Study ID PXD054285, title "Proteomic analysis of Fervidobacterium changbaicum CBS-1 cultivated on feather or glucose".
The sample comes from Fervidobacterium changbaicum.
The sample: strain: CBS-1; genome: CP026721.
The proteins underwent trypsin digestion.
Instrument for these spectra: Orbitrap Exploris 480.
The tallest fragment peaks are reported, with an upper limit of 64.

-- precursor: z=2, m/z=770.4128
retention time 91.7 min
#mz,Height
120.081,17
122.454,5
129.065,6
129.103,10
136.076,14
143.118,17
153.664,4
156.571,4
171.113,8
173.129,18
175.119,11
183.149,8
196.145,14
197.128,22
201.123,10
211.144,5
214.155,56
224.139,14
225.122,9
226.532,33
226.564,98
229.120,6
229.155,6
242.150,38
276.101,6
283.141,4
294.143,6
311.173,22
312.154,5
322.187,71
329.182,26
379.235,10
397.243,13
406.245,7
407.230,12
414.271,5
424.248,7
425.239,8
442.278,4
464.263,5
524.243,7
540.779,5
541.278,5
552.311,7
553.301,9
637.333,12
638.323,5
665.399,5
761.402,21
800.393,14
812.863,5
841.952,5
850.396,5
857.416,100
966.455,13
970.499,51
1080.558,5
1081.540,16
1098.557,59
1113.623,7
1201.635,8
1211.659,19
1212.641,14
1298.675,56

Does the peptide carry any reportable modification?
No modifications to list.

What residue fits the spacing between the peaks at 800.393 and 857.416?
Gap 57.023: glycine (G), residue mass 57.021.

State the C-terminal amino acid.
Arginine, written R.

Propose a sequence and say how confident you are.
QLSIQIGYLSDFR (very strong)

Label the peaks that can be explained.
120.081 Imm-F, 136.076 Imm-Y, 143.118 internal IG-CO, 171.113 internal IG, 173.129 internal LS-CO, 175.119 y1, 201.123 internal LS, 214.155 a2, 224.139 b2-H2O, 225.122 b2-NH3, 242.150 b2, 311.173 b3-H2O, 312.154 b3-NH3, 322.187 y2, 329.182 b3, 425.239 b4-NH3, 524.243 y4, 540.779 y9-H2O²⁺, 541.278 y9-H2O²⁺ iso1, 552.311 b5-H2O, 553.301 b5-NH3, 637.333 y5, 665.399 b6-H2O, 761.402 precursor-H2O²⁺, 800.393 y6, 857.416 y7, 970.499 y8, 1081.540 y9-NH3, 1098.557 y9, 1298.675 y11

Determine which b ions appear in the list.
b2 and b3.

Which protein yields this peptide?
Outer membrane protein beta-barrel domain-containing protein (CBS1_07885, A0ABX5QT00), residues 109 to 121.

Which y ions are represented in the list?
y1, y2, y4, y5, y6, y7, y8, y9 and y11.

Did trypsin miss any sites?
No site was missed.